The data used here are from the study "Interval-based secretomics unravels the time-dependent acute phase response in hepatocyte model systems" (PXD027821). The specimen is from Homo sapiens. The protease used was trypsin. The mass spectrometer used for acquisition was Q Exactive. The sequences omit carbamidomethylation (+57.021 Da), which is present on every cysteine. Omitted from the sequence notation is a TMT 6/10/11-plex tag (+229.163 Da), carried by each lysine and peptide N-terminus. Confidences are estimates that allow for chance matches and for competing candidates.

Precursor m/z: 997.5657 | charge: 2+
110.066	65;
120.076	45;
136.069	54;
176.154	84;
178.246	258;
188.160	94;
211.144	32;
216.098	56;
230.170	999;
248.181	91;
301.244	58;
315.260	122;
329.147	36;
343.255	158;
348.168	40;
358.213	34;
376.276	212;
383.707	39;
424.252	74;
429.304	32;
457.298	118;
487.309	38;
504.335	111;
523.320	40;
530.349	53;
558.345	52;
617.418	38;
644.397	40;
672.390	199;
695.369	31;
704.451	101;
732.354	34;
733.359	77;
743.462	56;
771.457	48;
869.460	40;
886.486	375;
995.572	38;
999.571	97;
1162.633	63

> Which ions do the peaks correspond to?
376.276 (y1 +K); 504.335 (y2 +Q); 617.418 (y3 +L); 704.451 (y4 +S); 995.572 (y6 +YQ); 343.255 (b1 +L); 457.298 (b2 +N); 558.345 (b3 +T); 672.390 (b4 +N); 771.457 (b5 +V); 886.486 (b6 +D); 999.571 (b7 +L); 1162.633 (b8 +Y); 487.309 (y2-NH3); 869.460 (b6-NH3); 315.260 (a1); 429.304 (a2); 530.349 (a3); 644.397 (a4); 743.462 (a5); 216.098 (internal NT); 329.147 (internal NVD); 230.170 (intact tag)

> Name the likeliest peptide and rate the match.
{"LNTNVDLYQSLQK": "99%"}